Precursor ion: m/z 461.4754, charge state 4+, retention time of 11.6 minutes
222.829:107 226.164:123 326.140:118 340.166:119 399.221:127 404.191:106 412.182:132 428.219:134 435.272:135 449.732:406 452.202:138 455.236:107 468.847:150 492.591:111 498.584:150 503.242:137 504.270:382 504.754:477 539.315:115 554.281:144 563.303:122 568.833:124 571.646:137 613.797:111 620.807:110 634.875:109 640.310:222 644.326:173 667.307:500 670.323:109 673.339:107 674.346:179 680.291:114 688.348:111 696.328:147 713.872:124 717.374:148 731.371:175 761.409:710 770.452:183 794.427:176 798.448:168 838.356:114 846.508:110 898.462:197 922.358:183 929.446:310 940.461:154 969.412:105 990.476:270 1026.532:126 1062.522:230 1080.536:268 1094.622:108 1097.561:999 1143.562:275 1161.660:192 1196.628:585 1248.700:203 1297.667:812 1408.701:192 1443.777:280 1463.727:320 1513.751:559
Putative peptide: TEVSETVAQHKEERLS, probability 99%
PTMs: none; Molecular formula: C76H127N23O30; Mass error: -21.4 ppm; Matched intensity: 43%; Cleavages seen: 10 of 15; Protein match: Reticulon-4 (Rtn4, Q9JK11); Residues: 749-764; Species: Rattus norvegicus; Measured neutral mass: 1841.872 Da; Residues whose order the peaks leave open: T1-V3, E13-S16
Peak identities: y4 504.270, y6 761.409, y7 898.462, y7 2+ 449.732, y8 1026.532, y9 1097.561, y10 1196.628, y11 1297.667, y12 2+ 713.872, y13 1513.751, b11 3+ 404.191, b12 2+ 670.323, y8-H2O 2+ 504.754, y9-NH3 1080.536, y12-H2O 1408.701

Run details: Sample origin: Rattus norvegicus. Sample details: material: striatal slice releasate; extract: C18 microbead capture. Peptides analyzed as is, no protease digest. The instrument used was timsTOF Pro 2.